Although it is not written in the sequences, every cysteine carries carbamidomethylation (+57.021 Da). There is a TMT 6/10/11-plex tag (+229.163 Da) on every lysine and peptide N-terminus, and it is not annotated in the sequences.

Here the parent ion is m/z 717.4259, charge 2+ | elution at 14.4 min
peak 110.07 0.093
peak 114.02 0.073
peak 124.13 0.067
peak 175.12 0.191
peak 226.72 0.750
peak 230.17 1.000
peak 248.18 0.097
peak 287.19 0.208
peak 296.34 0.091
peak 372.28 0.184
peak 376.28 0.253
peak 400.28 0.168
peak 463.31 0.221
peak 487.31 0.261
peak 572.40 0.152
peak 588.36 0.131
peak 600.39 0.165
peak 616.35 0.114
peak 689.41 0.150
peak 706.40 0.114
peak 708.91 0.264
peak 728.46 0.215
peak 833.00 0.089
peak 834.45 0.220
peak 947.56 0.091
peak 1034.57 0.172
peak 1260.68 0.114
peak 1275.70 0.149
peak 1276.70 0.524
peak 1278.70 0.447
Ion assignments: 376.28: y1; 463.31: y2; 706.40: y4; 834.45: y5; 1034.57: y7; 287.19: b1; 400.28: b2; 487.31: b3; 600.39: b4; 372.28: a2; 572.40: a4; 708.91: parent-NH3++; 230.17: cleaved tag
Best candidate: GLSIQNESK
Certainty: 0.99
Modifications: only the fixed ones; Calculated monoisotopic mass: 1432.8291 Da; Precursor mass error: +5.7 ppm; Explained intensity: 50%; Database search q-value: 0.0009

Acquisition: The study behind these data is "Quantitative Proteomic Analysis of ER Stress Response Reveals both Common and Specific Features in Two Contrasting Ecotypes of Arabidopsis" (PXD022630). organism=Arabidopsis thaliana. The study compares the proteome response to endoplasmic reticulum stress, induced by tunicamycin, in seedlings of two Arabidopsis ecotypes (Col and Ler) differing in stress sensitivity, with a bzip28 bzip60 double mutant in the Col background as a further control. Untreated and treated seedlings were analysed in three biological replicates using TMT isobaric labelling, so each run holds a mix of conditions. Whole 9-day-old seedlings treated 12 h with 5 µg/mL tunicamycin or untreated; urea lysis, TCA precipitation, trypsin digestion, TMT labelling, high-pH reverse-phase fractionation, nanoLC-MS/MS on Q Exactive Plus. Conditions of this sample: material: whole seedlings. The proteins underwent trypsin digestion. Method used for fragmentation: HCD.